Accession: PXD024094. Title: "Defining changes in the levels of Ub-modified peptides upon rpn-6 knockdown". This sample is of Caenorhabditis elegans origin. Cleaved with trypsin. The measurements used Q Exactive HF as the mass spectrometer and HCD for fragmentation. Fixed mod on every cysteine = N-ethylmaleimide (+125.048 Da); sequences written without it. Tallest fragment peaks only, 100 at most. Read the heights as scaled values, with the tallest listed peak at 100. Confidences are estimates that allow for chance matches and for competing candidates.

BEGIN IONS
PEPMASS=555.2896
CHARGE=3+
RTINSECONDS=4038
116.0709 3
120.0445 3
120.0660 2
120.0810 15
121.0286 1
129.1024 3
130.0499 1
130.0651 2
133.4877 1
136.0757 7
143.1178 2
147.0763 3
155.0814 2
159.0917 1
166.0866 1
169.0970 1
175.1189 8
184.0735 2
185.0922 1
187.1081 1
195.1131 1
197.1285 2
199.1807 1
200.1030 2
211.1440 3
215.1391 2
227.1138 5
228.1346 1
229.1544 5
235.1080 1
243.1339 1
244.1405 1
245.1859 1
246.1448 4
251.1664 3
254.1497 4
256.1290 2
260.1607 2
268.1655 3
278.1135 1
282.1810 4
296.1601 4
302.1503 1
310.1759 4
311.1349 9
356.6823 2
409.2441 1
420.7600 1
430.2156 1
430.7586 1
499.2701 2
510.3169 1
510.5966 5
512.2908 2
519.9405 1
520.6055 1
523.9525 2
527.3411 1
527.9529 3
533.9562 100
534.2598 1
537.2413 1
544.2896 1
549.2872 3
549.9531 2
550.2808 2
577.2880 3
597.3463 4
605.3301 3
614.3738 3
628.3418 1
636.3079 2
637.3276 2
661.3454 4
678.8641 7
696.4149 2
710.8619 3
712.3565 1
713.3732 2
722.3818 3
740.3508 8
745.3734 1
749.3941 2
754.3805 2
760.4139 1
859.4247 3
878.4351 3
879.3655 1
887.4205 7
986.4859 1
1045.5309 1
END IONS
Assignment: SRFWYFVSM[Oxidation]LRR (prob. 0.99)
Calculated monoisotopic mass: 1662.8453 Da | Share of listed intensity explained: 57% | Backbone bonds with an ion: 7 of 11 | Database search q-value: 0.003 | Protein's organism: Caenorhabditis elegans
Fragment ions:
m/z 120.0810: imm(F)
m/z 136.0757: imm(Y)
m/z 159.0917: imm(W)
m/z 175.1189: y(1)
m/z 227.1138: b(2)-NH3
m/z 244.1405: b(2)
m/z 512.2908: y(8)-CH4SO^2
m/z 527.3411: y(4)-CH4SO
m/z 533.9562: p-CH4SO^3
m/z 544.2896: y(8)^2
m/z 549.2872: p-H2O^3
m/z 577.2880: b(4)
m/z 605.3301: y(9)-CH4SO^2
m/z 614.3738: y(5)-CH4SO
m/z 637.3276: y(9)^2
m/z 661.3454: y(5)-NH3
m/z 678.8641: y(10)-CH4SO^2
m/z 710.8619: y(10)^2
m/z 712.3565: a(5)
m/z 740.3508: b(5)
m/z 745.3734: b(11)^2
m/z 760.4139: y(6)-NH3
m/z 859.4247: a(6)
m/z 887.4205: b(6)
m/z 986.4859: b(7)